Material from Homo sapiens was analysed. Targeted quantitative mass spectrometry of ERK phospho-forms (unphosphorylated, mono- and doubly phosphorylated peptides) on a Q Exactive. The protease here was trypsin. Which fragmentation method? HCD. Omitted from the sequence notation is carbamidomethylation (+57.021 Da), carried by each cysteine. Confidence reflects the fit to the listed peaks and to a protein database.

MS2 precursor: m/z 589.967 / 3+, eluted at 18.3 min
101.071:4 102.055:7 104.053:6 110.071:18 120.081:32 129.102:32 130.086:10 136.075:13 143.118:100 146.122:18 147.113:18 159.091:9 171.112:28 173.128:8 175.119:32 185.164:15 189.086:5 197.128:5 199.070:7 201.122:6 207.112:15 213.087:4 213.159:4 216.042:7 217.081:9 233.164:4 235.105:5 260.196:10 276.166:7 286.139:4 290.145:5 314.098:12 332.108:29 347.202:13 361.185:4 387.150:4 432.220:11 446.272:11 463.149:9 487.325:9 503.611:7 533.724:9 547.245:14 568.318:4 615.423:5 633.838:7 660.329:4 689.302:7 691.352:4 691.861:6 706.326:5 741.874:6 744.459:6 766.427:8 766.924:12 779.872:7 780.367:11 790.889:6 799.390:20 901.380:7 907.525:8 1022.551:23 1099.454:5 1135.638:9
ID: AVDTDMIDYEKGGILK - 0.99
Theoretical neutral mass: 1766.8761 Da
Cleavages seen: 12 of 15
Protein match: Nucleoside diphosphate phosphatase ENTPD5 (ENTPD5, O75356)
Species: Homo sapiens
Residues whose order the peaks leave open: A1-V2, G12-I14
Matched peaks: 147.11 is y1, 260.20 is y2, 487.33 is y5, 615.42 is y6, 744.46 is y7, 907.53 is y8, 1022.55 is y9, 1135.64 is y10, 568.32 is y10²⁺, 633.84 is y11²⁺, 691.35 is y12²⁺, 741.87 is y13²⁺, 799.39 is y14²⁺, 171.11 is b2, 286.14 is b3, 129.10 is y1-H2O, 130.09 is y1-NH3, 689.30 is b13-H2O²⁺, 143.12 is a2, 189.09 is DT-CO internal, 199.07 is DT-H2O internal, 217.08 is DT internal, 314.10 is DTD-H2O internal, 332.11 is DTD internal, 463.15 is DTDM internal, 102.06 is imm E, 104.05 is imm M, 136.08 is imm Y